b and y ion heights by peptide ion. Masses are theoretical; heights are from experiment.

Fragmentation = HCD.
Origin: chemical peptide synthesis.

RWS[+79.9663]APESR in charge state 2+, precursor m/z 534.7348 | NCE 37
175.119 330 y1
262.151 999 y2
343.188 180 b2
488.246 200 y4
559.283 270 y5
807.319 50 b6

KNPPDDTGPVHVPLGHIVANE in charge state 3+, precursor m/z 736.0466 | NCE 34
148.060 646 y1
243.145 940 b2
262.103 705 y2
333.140 235 y3
340.198 176 b3
432.209 118 y4
545.293 470 y5
552.278 59 b5
579.781 999 b11²⁺
593.322 118 y11²⁺
629.315 470 b12²⁺
667.305 235 b6
682.352 176 y6
734.383 118 b14²⁺
739.373 118 y7
762.894 764 b15²⁺
825.374 235 b8
831.423 470 b16²⁺
852.457 235 y8
933.971 176 y18²⁺
937.500 118 b18²⁺
949.510 940 y9
973.018 118 b19²⁺
982.497 705 y19²⁺
1021.495 705 b10
1039.519 529 y20²⁺
1048.579 118 y10
1257.622 118 b12

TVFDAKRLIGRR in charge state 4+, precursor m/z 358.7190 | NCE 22
201.123 50 b2
323.886 70 y8³⁺
362.228 40 y9³⁺
411.251 999 y10³⁺
444.274 110 y11³⁺
485.325 30 y8²⁺
542.839 30 y9²⁺

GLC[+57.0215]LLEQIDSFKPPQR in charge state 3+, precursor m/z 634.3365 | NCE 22
171.113 162 b2
175.119 54 y1
331.143 459 b3
430.243 40 y7²⁺
444.228 175 b4
487.756 54 y8²⁺
497.283 135 y4
544.298 95 y9²⁺
557.312 162 b5
608.328 216 y10²⁺
672.849 891 y11²⁺
686.354 40 b6
729.391 999 y12²⁺
785.933 851 y13²⁺
814.413 27 b7
865.948 661 y14²⁺

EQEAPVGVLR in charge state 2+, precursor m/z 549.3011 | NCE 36
175.119 100 y1
258.108 70 b2
288.203 50 y2
320.711 110 y6²⁺
387.151 20 b3
387.271 10 y3
444.293 220 y4
543.361 100 y5
640.414 999 y6
711.451 270 y7
840.494 350 y8

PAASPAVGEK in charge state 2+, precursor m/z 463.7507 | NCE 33
147.113 200 y1
169.097 999 b2
240.134 330 b3
276.155 50 y2
300.671 40 y6²⁺
327.166 260 b4
333.177 500 y3
344.187 10 y7²⁺
424.219 20 b5
432.245 290 y4
495.256 70 b6
503.282 70 y5
600.335 719 y6
651.346 20 b8
687.367 330 y7
758.404 659 y8
829.441 639 y9